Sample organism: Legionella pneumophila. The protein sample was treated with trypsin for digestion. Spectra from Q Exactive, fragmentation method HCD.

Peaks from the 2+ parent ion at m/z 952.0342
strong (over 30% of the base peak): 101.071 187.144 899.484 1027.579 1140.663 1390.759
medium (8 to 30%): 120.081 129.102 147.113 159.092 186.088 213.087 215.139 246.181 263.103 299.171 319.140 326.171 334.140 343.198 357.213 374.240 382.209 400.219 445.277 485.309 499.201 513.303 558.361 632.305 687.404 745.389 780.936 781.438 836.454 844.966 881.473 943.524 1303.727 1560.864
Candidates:
1. TLQGLSYLKPDELAQVK, very high, 99%
Calculated mass: 1902.0462 Da
Precursor error: +4.0 ppm
Matched intensity: 88%
Backbone bonds with an ion: 14 of 16
Precursor neutral mass: 1902.054 Da
Fragment assignments:
147.113 y1
246.181 y2
374.240 y3
445.277 y4
558.361 y5
687.404 y6
899.484 y8
1027.579 y9
1140.663 y10
1303.727 y11
1390.759 y12
1560.864 y14
780.936 y14++
844.966 y15++
215.139 b2
343.198 b3
400.219 b4
513.303 b5
129.102 y1-H2O
357.213 y3-NH3
881.473 y8-H2O
836.454 y15-NH3++
326.171 b3-NH3
382.209 b4-H2O
745.389 b7-H2O
187.144 a2
485.309 a5
943.524 prec-NH3++
186.088 internal-QG
213.087 internal-PD
299.171 internal-LQG
101.071 imm(Q)
781.438 y14++ isotope